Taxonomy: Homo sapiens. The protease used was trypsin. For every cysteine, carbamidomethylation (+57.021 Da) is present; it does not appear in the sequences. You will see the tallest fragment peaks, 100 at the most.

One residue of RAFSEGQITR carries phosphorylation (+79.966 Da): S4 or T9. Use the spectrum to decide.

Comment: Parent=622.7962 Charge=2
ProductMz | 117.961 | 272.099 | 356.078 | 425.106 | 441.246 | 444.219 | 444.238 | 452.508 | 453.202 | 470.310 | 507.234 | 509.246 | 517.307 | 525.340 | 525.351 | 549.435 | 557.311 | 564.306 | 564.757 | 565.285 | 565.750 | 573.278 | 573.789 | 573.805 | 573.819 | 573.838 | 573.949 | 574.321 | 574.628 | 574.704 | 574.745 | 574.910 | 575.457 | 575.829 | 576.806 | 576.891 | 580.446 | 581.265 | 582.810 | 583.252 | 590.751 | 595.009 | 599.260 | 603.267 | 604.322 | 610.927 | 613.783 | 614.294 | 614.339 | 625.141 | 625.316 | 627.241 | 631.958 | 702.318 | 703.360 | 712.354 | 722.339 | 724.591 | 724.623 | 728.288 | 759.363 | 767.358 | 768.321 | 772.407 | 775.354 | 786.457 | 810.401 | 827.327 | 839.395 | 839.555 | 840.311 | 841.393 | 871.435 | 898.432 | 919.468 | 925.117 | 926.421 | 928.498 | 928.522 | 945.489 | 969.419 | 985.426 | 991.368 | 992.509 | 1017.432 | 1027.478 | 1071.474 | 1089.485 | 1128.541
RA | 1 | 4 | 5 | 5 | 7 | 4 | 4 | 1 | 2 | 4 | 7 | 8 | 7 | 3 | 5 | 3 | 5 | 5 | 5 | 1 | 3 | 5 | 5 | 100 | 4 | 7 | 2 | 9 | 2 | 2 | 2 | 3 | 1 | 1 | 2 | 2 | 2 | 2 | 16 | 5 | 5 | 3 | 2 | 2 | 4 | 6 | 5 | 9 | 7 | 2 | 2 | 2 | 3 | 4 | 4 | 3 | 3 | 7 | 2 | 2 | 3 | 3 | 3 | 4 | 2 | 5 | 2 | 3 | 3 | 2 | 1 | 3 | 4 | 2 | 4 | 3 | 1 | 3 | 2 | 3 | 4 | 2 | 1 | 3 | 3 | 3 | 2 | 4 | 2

Answer: S4 (RAFS(+79.97)EGQITR). Fits S4, not T9: y4 at 517.307, y5 at 574.321 and y6 at 703.360.

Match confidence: 0.99
Ions assigned: y4 = 517.307; y5 +G = 574.321; y6 +E = 703.360; y8 +FS(+79.97) = 1017.432; b6 = 728.288; b8 +QI = 969.419; y5-NH3 = 557.311; y7-H3PO4 = 772.407; y8-H3PO4 = 919.468; b4-H3PO4 = 444.238; b5-H3PO4 = 573.278; b8-H3PO4 = 871.435; precursor-H3PO4^2 = 573.805; precursor-H2O^2 = 613.783